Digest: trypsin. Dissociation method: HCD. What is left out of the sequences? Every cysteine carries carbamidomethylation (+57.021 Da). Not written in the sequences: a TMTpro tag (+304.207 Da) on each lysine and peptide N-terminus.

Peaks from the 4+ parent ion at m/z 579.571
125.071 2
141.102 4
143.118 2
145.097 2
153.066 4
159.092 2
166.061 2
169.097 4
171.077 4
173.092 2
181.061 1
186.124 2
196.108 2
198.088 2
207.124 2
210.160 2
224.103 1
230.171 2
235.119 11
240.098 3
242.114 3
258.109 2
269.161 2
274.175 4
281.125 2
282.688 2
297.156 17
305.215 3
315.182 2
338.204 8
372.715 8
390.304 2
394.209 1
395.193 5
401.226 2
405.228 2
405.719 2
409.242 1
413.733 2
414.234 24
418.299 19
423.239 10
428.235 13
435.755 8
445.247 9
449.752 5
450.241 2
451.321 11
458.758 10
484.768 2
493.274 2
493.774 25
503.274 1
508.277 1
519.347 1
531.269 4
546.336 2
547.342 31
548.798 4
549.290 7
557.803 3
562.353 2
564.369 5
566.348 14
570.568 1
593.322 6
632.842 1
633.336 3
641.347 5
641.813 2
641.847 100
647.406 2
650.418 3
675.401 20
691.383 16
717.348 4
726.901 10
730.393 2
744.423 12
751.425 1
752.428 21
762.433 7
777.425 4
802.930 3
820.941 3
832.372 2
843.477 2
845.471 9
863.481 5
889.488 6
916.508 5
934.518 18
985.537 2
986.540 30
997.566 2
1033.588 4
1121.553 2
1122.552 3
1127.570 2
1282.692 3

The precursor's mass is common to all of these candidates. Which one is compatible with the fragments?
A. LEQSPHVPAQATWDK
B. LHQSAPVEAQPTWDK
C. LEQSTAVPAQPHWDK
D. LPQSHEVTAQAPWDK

C, i.e. LEQSTAVPAQPHWDK.

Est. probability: 0.99
Fragment annotation: {"internal PA-CO": 141.102, "internal TA-CO": 145.097, "immonium W": 159.092, "internal PA": 169.097, "internal TA": 173.092, "internal PH-CO": 207.124, "internal PH": 235.119, "internal EQ-H2O": 240.098, "internal EQ": 258.109, "internal PAQ": 297.156, "tag ion": 305.215, "a1": 390.304, "internal PAQP": 394.209, "b1": 418.299, "y8+++": 428.235, "y4++": 445.247, "y1": 451.321, "y5-H2O++": 484.768, "y5++": 493.774, "a2": 519.347, "internal PAQPH": 531.269, "b2": 547.342, "y6-H2O++": 548.798, "y6-NH3++": 549.290, "y6++": 557.803, "y2": 566.348, "y7++": 593.322, "y8-H2O++": 632.842, "y14+++": 633.336, "y8++": 641.847, "a3": 647.406, "b3": 675.401, "y9++": 691.383, "internal PAQPHW": 717.348, "y10++": 726.901, "b4-H2O": 744.423, "y3": 752.428, "b4": 762.433, "y11++": 777.425, "y12++": 820.941, "b5-H2O": 845.471, "b5": 863.481, "y4": 889.488, "b6-H2O": 916.508, "b6": 934.518, "y5": 986.540, "b7": 1033.588, "y8": 1282.692}